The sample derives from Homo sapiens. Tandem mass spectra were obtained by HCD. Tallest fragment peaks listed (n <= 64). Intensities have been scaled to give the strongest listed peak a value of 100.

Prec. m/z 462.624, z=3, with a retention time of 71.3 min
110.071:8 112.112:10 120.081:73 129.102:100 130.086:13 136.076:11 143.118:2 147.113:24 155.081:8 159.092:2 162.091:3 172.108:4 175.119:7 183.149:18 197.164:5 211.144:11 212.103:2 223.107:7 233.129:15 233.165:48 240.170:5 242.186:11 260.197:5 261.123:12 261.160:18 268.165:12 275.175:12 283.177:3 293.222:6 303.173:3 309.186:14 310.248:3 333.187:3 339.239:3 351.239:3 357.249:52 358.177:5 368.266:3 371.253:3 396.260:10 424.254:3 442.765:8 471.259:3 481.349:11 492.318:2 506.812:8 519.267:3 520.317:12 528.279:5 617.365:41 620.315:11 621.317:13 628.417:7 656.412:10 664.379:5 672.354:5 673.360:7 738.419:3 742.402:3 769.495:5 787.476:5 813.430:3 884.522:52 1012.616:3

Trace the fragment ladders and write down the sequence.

The precursor at m/z 462.624 with charge 3+ has a neutral mass of 1384.850 Da.

y series, C-terminal residue first, counted from water plus a proton (19.018):
y1 147.113: +128.095 = K
y2 260.197: +113.084 = L/I
y3 357.249: +97.052 = P
y4 520.317: +163.068 = Y
y5 617.365: +97.048 = P
y7 787.476: +170.111 = possibly A + V, or G + L/I
y8 884.522: +97.046 = P
y9 1012.616: +128.094 = K
Whole peptide (MH+) minus the last y ion: 373.24 = a gap that this step does not resolve

b series | from N-terminus | start H+ (1.007):
b2 261.160: +260.153 = possibly F + L/I
b 656.412: +395.252 = a gap that this step does not resolve
b 769.495: +113.083 = L/I

Joining the ladders at b 261.160 and y 1012.616: 113.09 = L/I
Joining the ladders at b 656.412 and y 787.476: 57.02 = G

So far the sequence reads {260.153}LKPGLPYPLK, with masses in place of the unread parts. Leu and Ile weigh the same, so both are written L.

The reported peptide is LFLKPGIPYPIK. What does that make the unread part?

Gap 260.153 -> LF (260.152)
The whole peptide comes to 1384.848 Da, against 1384.850 measured.

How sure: 0.99
Ion assignments: 120.081 = Imm-F; 129.102 = y1-H2O; 130.086 = y1-NH3; 136.076 = Imm-Y; 147.113 = y1; 155.081 = internal PG; 183.149 = internal IP-CO; 211.144 = internal IP; 233.129 = internal PY-CO; 233.165 = a2; 242.186 = y2-H2O; 260.197 = y2; 261.123 = internal PY; 261.160 = b2; 268.165 = internal PGI; 283.177 = internal KPG; 309.186 = y5²⁺; 339.239 = y3-H2O; 357.249 = y3; 358.177 = internal PYP; 396.260 = internal LKPG; 442.765 = y8²⁺; 471.259 = internal IPYP; 506.812 = y9²⁺; 520.317 = y4; 528.279 = internal PGIPY; 617.365 = y5; 628.417 = a6; 656.412 = b6; 769.495 = b7; 787.476 = y7; 884.522 = y8; 1012.616 = y9